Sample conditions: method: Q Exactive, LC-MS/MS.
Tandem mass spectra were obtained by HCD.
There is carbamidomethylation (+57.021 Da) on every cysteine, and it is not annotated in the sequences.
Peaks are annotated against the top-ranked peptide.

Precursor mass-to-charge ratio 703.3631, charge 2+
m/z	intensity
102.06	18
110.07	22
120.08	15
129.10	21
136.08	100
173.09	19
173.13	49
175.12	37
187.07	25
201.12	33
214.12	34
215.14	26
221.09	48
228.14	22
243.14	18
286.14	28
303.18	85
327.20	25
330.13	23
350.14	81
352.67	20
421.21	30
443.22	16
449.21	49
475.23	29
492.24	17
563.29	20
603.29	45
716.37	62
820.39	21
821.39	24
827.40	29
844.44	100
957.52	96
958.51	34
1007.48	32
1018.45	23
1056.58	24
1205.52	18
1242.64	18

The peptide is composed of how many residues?
12 residues in total.

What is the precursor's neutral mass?
By the relation M = (m/z − 1.00728) × 2, M is 1404.712 Da.

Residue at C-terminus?
It is arginine (R).

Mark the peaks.
y1 +R 175.12; y2 +Q 303.18; y4 +GD 475.23; y5 +Q 603.29; y6 +L 716.37; y7 +Q 844.44; y8 +I 957.52; b2 +YG 221.09; b3 +E 350.14; b4 +V 449.21; y7-NH3 827.40; a4 421.21; int GE 187.07; int GEV 286.14; imm(E) 102.06; imm(Y) 136.08

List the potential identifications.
{"YGEVIQLQGDQR": "99%"}

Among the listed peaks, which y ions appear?
y1, y2, y4, y5, y6, y7 and y8.

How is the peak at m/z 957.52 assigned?
The peak at m/z 957.52 is the ion y8, which here means the last 8 residues (IQLQGDQR), charge 1+.

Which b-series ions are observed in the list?
b2, b3 and b4.

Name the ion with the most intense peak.
The peak at m/z 844.44 is the ion y7, which here means the last 7 residues (QLQGDQR), charge 1+.